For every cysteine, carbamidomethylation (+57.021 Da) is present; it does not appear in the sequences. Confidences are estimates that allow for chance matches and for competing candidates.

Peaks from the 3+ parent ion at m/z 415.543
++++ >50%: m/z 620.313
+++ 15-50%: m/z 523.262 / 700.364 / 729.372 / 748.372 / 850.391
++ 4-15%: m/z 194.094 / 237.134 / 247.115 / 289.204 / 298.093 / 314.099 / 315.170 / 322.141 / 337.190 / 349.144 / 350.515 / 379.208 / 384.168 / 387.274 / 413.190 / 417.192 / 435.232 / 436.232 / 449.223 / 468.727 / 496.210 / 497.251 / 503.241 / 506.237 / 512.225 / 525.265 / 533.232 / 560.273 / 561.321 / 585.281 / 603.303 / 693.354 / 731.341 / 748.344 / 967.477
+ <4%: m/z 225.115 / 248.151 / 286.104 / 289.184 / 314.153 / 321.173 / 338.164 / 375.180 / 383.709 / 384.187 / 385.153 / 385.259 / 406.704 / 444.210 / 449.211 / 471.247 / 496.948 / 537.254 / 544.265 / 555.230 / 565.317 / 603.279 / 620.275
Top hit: IM(ox)VHQPSGGFR - very strong, 99%
Modifications: oxidation on M2
Calculated monoisotopic mass: 1243.6132 Da
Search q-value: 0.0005
Neutral mass: 1243.607 Da
Annotation: 379.21: y(3) | 384.17: internal M(ox)VH | 436.23: y(4) | 497.25: b(4) | 506.24: y(5)-NH3 | 512.23: internal M(ox)VHQ | 523.26: y(5) | 620.31: y(6) | 731.34: y(7)-NH3 | 748.37: y(7) | 967.48: y(9)-NH3

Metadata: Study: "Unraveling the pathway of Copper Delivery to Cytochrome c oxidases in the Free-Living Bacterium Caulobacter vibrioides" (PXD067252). This one is from Caulobacter vibrioides NA1000. Experimental condition: strain: NA1000; material: whole cells. Cleaved with trypsin. The measurements were made on timsTOF Pro.